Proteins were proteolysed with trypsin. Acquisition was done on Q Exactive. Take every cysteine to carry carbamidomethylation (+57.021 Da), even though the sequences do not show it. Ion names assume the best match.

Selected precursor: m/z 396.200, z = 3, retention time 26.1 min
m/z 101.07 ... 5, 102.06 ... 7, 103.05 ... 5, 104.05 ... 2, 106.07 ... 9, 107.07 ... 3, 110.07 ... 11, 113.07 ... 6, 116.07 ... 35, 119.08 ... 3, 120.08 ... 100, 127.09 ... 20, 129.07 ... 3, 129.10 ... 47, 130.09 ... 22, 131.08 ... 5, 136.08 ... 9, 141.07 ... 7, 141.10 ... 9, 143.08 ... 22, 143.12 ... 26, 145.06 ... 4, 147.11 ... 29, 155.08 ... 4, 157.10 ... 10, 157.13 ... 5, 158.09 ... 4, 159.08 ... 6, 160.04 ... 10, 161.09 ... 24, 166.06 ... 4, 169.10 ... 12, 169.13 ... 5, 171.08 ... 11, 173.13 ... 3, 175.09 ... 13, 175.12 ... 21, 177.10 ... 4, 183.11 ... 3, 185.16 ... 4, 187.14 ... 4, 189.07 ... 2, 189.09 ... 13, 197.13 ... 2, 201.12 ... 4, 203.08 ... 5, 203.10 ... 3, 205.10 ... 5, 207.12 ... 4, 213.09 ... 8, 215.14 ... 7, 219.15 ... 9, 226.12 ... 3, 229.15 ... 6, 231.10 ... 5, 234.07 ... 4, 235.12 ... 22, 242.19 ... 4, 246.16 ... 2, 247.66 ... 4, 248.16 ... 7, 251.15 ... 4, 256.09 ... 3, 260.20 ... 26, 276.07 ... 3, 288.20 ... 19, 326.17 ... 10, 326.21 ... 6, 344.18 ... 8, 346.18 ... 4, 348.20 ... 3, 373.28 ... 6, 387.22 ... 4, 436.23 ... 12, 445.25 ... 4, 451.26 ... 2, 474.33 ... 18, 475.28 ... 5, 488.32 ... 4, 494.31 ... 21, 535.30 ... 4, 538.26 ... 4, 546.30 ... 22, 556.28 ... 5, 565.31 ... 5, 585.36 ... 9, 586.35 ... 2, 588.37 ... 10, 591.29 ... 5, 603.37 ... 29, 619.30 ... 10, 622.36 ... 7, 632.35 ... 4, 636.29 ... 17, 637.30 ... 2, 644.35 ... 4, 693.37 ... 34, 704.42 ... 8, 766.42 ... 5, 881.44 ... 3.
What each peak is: 147.11 -> y1 | 260.20 -> y2 | 494.31 -> y4 | 247.66 -> y4++ | 622.36 -> y6 | 766.42 -> y8 | 881.44 -> y9 | 205.10 -> b2 | 129.10 -> y1-H2O | 130.09 -> y1-NH3 | 242.19 -> y2-H2O | 177.10 -> a2 | 226.12 -> int GAP | 348.20 -> int PHL | 110.07 -> immonium H | 120.08 -> immonium F
Top candidate: FGTDGSGAPHLK
Chance of being right: 99%
Other possibilities: -
Molecular formula: C52H79N15O17 | Theoretical neutral mass: 1185.5778 Da | Bonds covered: 7 of 11 | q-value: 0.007 | Precursor neutral mass: 1185.578 Da | Order not fixed by the main ion series: F1-G2, G5-S6, G7-A8, P9-H10